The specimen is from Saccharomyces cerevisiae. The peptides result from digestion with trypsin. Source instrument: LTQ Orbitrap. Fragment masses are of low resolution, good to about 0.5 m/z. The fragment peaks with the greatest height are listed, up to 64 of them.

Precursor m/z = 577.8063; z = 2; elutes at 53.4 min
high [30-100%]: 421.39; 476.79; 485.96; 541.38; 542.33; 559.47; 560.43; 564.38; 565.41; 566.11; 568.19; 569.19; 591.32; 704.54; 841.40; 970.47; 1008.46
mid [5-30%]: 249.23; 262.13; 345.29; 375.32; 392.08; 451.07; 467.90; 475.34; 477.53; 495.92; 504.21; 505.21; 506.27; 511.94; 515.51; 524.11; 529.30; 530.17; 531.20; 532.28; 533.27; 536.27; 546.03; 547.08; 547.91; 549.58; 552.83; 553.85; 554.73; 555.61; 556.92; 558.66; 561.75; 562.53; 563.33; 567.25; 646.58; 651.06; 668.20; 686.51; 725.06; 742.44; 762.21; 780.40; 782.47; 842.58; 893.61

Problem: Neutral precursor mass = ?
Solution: 1153.598 Da = 2 × (m/z − 1.00728).

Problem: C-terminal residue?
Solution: Lysine, symbol K.

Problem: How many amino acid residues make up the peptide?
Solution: 10 residues long.

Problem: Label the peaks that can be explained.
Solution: 262.13 y2+ +DK | 375.32 y3+ +I | 504.21 y4+ +E | 591.32 y5+ +S | 704.54 y6+ +L | 841.40 y7+ +H | 421.39 y7++ | 970.47 y8+ +E | 485.96 y8++ | 564.38 b5+ | 780.40 b7+ +SE | 893.61 b8+ +I | 1008.46 b9+ +D | 842.58 y7+ 13C

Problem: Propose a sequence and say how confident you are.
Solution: ALEHLSEIDK
Estimated probability: 99%